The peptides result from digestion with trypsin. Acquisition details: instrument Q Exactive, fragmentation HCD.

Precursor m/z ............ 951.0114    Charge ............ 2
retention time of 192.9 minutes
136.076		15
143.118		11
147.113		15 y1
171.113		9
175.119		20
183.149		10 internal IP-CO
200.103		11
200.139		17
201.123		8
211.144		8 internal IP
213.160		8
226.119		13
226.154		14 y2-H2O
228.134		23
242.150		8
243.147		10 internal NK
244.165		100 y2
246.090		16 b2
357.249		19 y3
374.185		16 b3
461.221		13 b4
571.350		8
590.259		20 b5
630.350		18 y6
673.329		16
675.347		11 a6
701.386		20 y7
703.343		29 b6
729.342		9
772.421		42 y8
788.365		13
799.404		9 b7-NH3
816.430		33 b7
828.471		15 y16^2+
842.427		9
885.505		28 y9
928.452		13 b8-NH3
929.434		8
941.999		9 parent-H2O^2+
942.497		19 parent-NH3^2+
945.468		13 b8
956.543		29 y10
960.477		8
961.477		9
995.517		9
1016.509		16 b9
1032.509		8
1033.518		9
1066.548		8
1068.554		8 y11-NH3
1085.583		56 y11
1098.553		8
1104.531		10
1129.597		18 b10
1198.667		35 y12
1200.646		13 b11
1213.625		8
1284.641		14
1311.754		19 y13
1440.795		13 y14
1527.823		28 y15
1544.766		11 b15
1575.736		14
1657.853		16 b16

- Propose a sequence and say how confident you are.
  MNKSELIEAIAASADIPK, highly likely

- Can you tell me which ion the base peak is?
  Peak m/z 244.165 -> y2: the last 2 residues (PK), charge 1+.

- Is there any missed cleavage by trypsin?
  1: after K3.